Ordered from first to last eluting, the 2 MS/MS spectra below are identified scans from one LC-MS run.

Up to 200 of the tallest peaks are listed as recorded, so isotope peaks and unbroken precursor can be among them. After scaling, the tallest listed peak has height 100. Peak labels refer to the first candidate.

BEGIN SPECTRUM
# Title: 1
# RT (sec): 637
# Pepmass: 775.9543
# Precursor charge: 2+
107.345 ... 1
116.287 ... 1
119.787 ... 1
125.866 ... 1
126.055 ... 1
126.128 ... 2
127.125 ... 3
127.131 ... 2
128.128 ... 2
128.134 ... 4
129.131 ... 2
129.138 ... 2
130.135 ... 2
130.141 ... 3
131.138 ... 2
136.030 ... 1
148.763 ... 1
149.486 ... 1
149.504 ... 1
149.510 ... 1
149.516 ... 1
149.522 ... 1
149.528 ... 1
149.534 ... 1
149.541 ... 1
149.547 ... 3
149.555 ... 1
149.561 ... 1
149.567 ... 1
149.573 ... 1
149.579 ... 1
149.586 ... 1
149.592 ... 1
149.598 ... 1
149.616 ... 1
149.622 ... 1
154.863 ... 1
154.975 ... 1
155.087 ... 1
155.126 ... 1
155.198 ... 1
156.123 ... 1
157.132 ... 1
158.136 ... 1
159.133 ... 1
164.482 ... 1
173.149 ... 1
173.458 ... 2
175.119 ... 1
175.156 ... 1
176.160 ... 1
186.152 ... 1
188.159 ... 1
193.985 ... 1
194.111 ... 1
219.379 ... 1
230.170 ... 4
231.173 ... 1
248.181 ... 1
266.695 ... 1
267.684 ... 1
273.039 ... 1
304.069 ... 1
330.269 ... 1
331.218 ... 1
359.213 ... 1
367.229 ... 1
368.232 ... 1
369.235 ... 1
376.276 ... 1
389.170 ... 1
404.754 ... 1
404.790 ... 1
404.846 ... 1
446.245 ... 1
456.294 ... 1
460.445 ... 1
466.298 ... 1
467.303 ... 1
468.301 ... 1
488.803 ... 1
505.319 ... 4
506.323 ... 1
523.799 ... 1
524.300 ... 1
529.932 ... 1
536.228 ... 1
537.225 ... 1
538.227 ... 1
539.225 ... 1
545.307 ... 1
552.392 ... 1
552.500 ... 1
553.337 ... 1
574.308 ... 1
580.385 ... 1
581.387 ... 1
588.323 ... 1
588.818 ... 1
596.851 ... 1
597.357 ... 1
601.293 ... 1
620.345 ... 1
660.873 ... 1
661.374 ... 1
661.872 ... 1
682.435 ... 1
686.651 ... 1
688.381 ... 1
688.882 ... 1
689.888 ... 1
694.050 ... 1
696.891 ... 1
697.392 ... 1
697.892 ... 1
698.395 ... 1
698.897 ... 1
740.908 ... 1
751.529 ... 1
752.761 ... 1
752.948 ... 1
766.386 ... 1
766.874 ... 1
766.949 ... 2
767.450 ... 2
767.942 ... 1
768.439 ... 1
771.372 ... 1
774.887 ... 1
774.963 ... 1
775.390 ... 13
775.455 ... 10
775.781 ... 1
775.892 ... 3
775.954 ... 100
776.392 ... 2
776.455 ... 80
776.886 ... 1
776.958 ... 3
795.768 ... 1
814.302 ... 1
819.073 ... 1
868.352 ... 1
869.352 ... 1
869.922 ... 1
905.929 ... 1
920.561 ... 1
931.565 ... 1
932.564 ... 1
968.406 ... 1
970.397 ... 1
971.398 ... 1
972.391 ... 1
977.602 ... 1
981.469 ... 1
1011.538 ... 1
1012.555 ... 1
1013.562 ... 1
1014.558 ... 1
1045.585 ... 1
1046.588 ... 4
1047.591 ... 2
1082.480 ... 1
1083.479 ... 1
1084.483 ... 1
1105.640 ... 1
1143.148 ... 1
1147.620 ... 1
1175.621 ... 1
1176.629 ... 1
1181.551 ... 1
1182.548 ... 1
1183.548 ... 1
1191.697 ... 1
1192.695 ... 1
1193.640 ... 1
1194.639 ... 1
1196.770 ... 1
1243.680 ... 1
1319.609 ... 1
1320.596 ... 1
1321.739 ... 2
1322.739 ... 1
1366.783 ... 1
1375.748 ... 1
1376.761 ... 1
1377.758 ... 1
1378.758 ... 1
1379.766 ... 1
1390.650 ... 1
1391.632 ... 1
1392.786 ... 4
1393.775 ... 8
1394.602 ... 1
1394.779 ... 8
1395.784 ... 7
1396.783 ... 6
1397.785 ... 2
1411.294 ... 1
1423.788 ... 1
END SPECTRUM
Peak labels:
m/z 376.276: y1
m/z 505.319: y2
m/z 620.345: y3
m/z 977.602: y4
m/z 553.337: y5 2+
m/z 1192.695: y6
m/z 596.851: y6 2+
m/z 359.213: b1
m/z 446.245: b2
m/z 574.308: b3
m/z 931.565: b4
m/z 1046.588: b5
m/z 523.799: b5 2+
m/z 1175.621: b6
m/z 588.323: b6 2+
m/z 331.218: a1
m/z 766.949: precursor-H2O 2+
m/z 775.954: precursor 2+
m/z 688.381: int(SQK[TMT6plex]D)
m/z 230.170: tag ion
m/z 126.128: tag reporter
m/z 127.125: tag reporter
m/z 127.131: tag reporter
m/z 128.128: tag reporter
m/z 128.134: tag reporter
m/z 129.131: tag reporter
m/z 129.138: tag reporter
m/z 130.135: tag reporter
m/z 130.141: tag reporter
m/z 131.138: tag reporter
m/z 231.173: tag ion iso1
m/z 506.323: y2 iso1
m/z 524.300: b5 2+ iso1
m/z 597.357: y6 2+ iso1
m/z 767.450: precursor-H2O 2+ iso1
m/z 776.455: precursor 2+ iso1
m/z 776.958: precursor 2+ iso2
m/z 932.564: b4 iso1
m/z 1047.591: b5 iso1
m/z 1176.629: b6 iso1
Sequences that fit:
* [TMT6plex]-ESQK[TMT6plex]DEK[TMT6plex] 99%
Calculated mass: 1549.8920 Da | Measured neutral mass: 1549.894 Da

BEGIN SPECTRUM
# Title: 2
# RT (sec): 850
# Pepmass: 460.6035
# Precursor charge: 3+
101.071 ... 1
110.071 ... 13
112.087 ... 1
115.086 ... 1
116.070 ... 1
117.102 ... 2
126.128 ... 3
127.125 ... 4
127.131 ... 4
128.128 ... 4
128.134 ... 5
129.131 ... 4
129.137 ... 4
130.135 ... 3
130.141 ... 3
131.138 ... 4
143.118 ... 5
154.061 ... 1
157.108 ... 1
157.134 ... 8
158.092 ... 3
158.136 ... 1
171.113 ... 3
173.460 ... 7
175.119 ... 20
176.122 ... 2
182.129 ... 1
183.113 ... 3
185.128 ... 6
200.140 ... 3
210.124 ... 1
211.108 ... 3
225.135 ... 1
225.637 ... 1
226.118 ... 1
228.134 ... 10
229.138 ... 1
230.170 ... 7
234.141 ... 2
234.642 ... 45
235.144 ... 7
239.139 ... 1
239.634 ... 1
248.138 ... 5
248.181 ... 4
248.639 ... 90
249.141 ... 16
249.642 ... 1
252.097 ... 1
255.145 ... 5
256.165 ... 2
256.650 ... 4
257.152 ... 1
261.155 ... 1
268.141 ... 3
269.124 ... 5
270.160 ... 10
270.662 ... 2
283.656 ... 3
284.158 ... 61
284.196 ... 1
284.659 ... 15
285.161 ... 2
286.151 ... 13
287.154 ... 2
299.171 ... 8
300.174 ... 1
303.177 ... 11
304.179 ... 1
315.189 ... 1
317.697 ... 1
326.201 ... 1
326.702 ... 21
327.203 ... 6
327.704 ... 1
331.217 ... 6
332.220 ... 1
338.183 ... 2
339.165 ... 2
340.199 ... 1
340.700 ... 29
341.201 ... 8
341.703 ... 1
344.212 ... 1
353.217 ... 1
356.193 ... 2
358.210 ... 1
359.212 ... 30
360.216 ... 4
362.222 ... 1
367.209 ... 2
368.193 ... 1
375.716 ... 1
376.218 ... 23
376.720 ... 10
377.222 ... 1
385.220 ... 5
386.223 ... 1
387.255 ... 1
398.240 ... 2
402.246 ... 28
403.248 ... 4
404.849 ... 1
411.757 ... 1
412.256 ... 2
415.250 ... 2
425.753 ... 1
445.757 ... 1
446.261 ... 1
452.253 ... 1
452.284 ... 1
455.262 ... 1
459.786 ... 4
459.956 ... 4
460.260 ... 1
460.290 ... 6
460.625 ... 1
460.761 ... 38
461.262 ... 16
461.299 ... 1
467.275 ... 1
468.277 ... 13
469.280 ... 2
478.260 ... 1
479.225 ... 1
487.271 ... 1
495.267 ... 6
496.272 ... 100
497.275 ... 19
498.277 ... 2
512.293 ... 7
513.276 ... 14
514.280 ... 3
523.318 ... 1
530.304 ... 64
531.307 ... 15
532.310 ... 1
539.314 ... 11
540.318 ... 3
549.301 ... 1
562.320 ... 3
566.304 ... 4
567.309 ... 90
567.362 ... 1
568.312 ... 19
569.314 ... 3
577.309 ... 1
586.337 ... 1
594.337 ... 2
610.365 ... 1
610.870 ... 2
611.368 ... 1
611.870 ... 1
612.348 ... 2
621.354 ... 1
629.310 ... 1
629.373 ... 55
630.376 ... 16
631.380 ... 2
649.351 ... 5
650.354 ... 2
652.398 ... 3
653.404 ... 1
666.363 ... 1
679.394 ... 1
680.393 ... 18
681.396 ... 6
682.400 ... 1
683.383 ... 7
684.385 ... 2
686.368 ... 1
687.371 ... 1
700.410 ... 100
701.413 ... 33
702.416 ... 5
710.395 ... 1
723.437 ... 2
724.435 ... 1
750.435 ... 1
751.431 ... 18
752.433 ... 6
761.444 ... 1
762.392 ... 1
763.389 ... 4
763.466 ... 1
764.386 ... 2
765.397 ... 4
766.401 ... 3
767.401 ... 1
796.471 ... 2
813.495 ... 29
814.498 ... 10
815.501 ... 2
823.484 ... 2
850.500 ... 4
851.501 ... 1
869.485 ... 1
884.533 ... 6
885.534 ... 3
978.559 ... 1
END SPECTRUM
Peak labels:
m/z 175.119: y1
m/z 303.177: y2
m/z 402.246: y3
m/z 530.304: y4
m/z 629.373: y5
m/z 315.189: y5 2+
m/z 700.410: y6
m/z 813.495: y7
m/z 884.533: y8
m/z 341.201: y9 3+
m/z 359.212: b1
m/z 496.272: b2
m/z 248.639: b2 2+
m/z 567.309: b3
m/z 284.158: b3 2+
m/z 680.393: b4
m/z 340.700: b4 2+
m/z 751.431: b5
m/z 376.218: b5 2+
m/z 850.500: b6
m/z 425.753: b6 2+
m/z 978.559: b7
m/z 539.314: b8 2+
m/z 157.108: y1-H2O
m/z 158.092: y1-NH3
m/z 286.151: y2-NH3
m/z 385.220: y3-NH3
m/z 512.293: y4-H2O
m/z 513.276: y4-NH3
m/z 612.348: y5-NH3
m/z 683.383: y6-NH3
m/z 796.471: y7-NH3
m/z 478.260: b2-H2O
m/z 239.634: b2-H2O 2+
m/z 549.301: b3-H2O
m/z 367.209: b5-H2O 2+
m/z 594.337: b9-H2O 2+
m/z 331.217: a1
m/z 468.277: a2
m/z 652.398: a4
m/z 723.437: a5
m/z 143.118: int(AV-CO)
m/z 157.134: int(AL-CO)
m/z 171.113: int(AV)
m/z 185.128: int(AL)
m/z 200.140: int(VQ-CO)
m/z 228.134: int(VQ)
m/z 256.165: int(ALA)
m/z 284.196: int(LAV)
m/z 299.171: int(AVQ)
m/z 327.203: int(VQV)
m/z 356.193: int(QVQ)
m/z 398.240: int(AVQV)
m/z 412.256: int(LAVQ)
m/z 455.262: int(VQVQ)
m/z 101.071: Imm-Q
m/z 110.071: Imm-H
m/z 112.087: Imm-R-NH3
m/z 230.170: tag ion
m/z 126.128: tag reporter
m/z 127.125: tag reporter
m/z 127.131: tag reporter
m/z 128.128: tag reporter
m/z 128.134: tag reporter
m/z 129.131: tag reporter
m/z 129.137: tag reporter
m/z 130.135: tag reporter
m/z 130.141: tag reporter
m/z 131.138: tag reporter
m/z 158.136: int(AL-CO) iso1
m/z 176.122: y1 iso1
m/z 229.138: int(VQ) iso1
m/z 249.141: b2 2+ iso1
m/z 249.642: b2 2+ iso2
m/z 284.659: b3 2+ iso1
m/z 285.161: b3 2+ iso2
m/z 287.154: y2-NH3 iso1
m/z 300.174: int(AVQ) iso1
m/z 304.179: y2 iso1
m/z 332.220: a1 iso1
m/z 360.216: b1 iso1
m/z 376.720: b5 2+ iso1
m/z 377.222: b5 2+ iso2
m/z 386.223: y3-NH3 iso1
m/z 403.248: y3 iso1
m/z 469.280: a2 iso1
m/z 497.275: b2 iso1
m/z 498.277: b2 iso2
m/z 514.280: y4-NH3 iso1
m/z 531.307: y4 iso1
m/z 532.310: y4 iso2
m/z 568.312: b3 iso1
m/z 569.314: b3 iso2
m/z 630.376: y5 iso1
m/z 631.380: y5 iso2
m/z 653.404: a4 iso1
m/z 681.396: b4 iso1
m/z 682.400: b4 iso2
m/z 684.385: y6-NH3 iso1
m/z 701.413: y6 iso1
m/z 702.416: y6 iso2
m/z 724.435: a5 iso1
m/z 752.433: b5 iso1
m/z 814.498: y7 iso1
m/z 815.501: y7 iso2
m/z 851.501: b6 iso1
m/z 885.534: y8 iso1
Sequences that fit:
* [TMT6plex]-EHALAVQVQR 99%
Calculated mass: 1378.7884 Da | Measured neutral mass: 1378.789 Da

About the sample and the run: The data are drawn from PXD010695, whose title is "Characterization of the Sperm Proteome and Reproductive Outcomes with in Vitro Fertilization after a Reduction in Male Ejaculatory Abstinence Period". Origin (species): Homo sapiens. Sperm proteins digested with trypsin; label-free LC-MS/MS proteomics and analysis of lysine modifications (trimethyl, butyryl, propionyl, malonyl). Proteolysis: trypsin. MS/MS on Orbitrap Fusion, fragmentation by HCD.